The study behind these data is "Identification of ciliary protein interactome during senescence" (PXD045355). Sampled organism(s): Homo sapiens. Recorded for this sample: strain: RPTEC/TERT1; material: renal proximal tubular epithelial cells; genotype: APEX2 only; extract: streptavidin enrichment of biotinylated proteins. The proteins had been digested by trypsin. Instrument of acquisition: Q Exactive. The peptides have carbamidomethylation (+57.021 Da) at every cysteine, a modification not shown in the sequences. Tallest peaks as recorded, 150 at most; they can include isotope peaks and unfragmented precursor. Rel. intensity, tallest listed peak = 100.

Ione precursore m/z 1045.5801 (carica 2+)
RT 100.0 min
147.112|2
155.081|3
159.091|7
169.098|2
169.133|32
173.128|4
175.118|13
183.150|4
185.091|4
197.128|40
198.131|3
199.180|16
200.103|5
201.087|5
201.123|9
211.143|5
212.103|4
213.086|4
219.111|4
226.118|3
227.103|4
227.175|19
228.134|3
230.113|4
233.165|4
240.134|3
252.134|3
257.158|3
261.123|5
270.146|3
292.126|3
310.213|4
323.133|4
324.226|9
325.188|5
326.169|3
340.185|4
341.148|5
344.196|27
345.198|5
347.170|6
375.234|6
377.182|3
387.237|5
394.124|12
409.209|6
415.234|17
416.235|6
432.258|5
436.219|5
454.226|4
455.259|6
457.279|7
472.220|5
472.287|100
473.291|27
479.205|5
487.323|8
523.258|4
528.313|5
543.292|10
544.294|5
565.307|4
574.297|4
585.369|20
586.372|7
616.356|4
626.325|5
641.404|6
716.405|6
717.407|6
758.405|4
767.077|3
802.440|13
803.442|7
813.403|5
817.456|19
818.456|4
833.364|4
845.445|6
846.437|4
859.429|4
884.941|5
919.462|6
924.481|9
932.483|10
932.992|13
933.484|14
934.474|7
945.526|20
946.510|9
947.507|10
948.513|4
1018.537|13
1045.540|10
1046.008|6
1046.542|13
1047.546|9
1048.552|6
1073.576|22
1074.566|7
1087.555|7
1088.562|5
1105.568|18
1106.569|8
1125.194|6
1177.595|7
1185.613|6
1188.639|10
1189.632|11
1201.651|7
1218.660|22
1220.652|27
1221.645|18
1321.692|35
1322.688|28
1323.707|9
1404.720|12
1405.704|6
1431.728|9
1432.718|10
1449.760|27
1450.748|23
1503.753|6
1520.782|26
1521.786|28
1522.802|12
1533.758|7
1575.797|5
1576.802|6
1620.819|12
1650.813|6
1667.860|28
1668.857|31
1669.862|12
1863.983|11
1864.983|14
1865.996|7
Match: LLPVFAQTFQQTMLPSIR 0.99
Error: +3.0 ppm; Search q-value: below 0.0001; Protein's organism: Homo sapiens; Measured neutral mass: 2089.146 Da; Order not shown by the fragments: S16-I17
Assignments:
* 175.12 = y1
* 375.23 = y3
* 472.29 = y4
* 585.37 = y5
* 716.41 = y6
* 817.46 = y7
* 945.53 = y8
* 1073.58 = y9
* 1220.65 = y10
* 1321.69 = y11
* 1449.76 = y12
* 1520.78 = y13
* 1667.86 = y14
* 1863.98 = y16
* 932.48 = y16++
* 227.18 = b2
* 324.23 = b3
* 641.40 = b6
* 455.26 = y4-NH3
* 1431.73 = y12-H2O
* 1432.72 = y12-NH3
* 1503.75 = y13-NH3
* 1650.81 = y14-NH3
* 199.18 = a2
* 169.13 = internal PV-CO
* 173.13 = internal SI-CO
* 183.15 = internal LP-CO
* 185.09 = internal PS
* 197.13 = internal PV
* 200.10 = internal AQ
* 201.12 = internal SI
* 211.14 = internal LP
* 212.10 = internal QT-H2O
* 219.11 = internal FA
* 230.11 = internal QT
* 310.21 = internal LPV
* 344.20 = internal PVF
* 347.17 = internal FAQ
* 377.18 = internal QTF
* 415.23 = internal PVFA
* 457.28 = internal LPVF
* 543.29 = internal PVFAQ
* 198.13 = internal PV M+1
* 345.20 = internal PVF M+1
* 416.24 = internal PVFA M+1
* 473.29 = y4 M+1
* 544.29 = internal PVFAQ M+1
* 586.37 = y5 M+1
* 717.41 = y6 M+1
* 818.46 = y7 M+1
* 932.99 = y16++ M+1
* 1221.65 = y10 M+1
* 1322.69 = y11 M+1
* 1521.79 = y13 M+1
* 1522.80 = y13 M+2
* 1668.86 = y14 M+1
* 1669.86 = y14 M+2
* 1864.98 = y16 M+1
* 1866.00 = y16 M+2